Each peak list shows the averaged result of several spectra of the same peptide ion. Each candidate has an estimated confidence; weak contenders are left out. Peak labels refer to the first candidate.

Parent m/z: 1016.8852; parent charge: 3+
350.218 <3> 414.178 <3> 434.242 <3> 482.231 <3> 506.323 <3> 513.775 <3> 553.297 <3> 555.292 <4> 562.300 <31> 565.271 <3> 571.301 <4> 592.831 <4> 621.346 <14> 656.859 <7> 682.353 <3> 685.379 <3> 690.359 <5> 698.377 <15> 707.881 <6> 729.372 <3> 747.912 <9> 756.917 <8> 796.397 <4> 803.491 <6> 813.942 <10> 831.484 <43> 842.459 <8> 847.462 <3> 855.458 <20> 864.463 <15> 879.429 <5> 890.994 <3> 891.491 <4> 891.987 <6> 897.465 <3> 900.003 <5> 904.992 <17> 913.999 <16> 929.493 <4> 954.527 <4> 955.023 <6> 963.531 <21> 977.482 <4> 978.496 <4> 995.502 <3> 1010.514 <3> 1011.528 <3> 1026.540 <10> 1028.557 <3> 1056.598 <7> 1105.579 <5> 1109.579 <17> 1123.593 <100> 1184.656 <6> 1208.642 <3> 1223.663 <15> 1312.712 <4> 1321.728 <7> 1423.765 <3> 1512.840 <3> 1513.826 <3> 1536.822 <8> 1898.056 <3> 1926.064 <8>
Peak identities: 434.242 is y3+, 571.301 is y4+, 729.372 is y6+, 842.459 is y7+, 929.493 is y8+, 1026.540 is y9+, 513.775 is y9++, 1123.593 is y10+, 562.300 is y10++, 1321.728 is y12+, 1536.822 is y14+, 1109.579 is y21++, 350.218 is b3+, 506.323 is b4+, 621.346 is b5+, 831.484 is b7+, 1056.598 is b10+, 1184.656 is b11+, 592.831 is b11++, 1312.712 is b12+, 656.859 is b12++, 1512.840 is b14+, 756.917 is b14++, 813.942 is b15++, 864.463 is b16++, 913.999 is b17++, 1926.064 is b18+, 963.531 is b18++, 1105.579 is y10-H2O+, 553.297 is y10-H2O++, 698.377 is b13-H2O++, 747.912 is b14-H2O++, 855.458 is b16-H2O++, 904.992 is b17-H2O++, 954.527 is b18-H2O++, 955.023 is b18-NH3++, 803.491 is a7+, 1898.056 is a18+, 482.231 is int(PGAQQ), 1513.826 is b14+ iso1
ID: LVHRDPLPGAQQTVNTVVPPSLSAHCLK[Propionamide]
Probability: 0.99
Chemical formula: C134H222N40O39S
Calculated mass: 3047.6339 Da
Backbone bonds with an ion: 18 of 27
Source protein: Magnesium-transporting ATPase, P-type 1 (mgtA, P0ABB8)
Location: 17-44
Organism: Escherichia coli
Order not fixed by the main ion series: L1-H3, P6-L7, P8-A10, T13-V14, S23-A24, C26-K28

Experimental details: Origin (species): Escherichia coli. Fragmented by HCD.